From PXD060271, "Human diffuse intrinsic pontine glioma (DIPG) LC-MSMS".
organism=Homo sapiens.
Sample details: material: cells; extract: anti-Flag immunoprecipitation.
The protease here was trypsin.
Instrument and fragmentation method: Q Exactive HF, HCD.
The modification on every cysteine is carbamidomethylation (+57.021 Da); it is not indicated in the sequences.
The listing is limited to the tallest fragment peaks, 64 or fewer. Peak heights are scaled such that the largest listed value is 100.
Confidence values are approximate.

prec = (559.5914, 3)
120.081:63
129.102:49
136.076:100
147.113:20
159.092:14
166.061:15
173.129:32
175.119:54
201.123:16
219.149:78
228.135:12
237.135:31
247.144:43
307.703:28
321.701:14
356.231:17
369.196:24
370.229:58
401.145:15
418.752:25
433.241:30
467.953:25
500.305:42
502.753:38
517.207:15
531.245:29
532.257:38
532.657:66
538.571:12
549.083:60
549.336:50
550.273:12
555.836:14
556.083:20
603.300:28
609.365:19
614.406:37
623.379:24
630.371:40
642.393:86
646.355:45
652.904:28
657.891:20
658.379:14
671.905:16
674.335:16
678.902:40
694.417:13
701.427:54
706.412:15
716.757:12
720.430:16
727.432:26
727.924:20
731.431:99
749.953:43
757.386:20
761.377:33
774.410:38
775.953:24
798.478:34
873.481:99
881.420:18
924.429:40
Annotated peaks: 175.119 = y1 +R, 369.196 = y3 +GH, 532.257 = y4 +Y, 603.300 = y5 +A, 674.335 = y6 +A, 761.377 = y7 +S, 924.429 = y8 +Y, 531.245 = y9(2+) +H, 517.207 = b5, 136.076 = imm Y
Candidate: [Gln->pyro-Glu]-QGYNAVHYSAAYGHR
Match confidence: confident
Could also be: none
Mods: cyclisation to pyroglutamate on the N-terminus
Explained intensity: 17%
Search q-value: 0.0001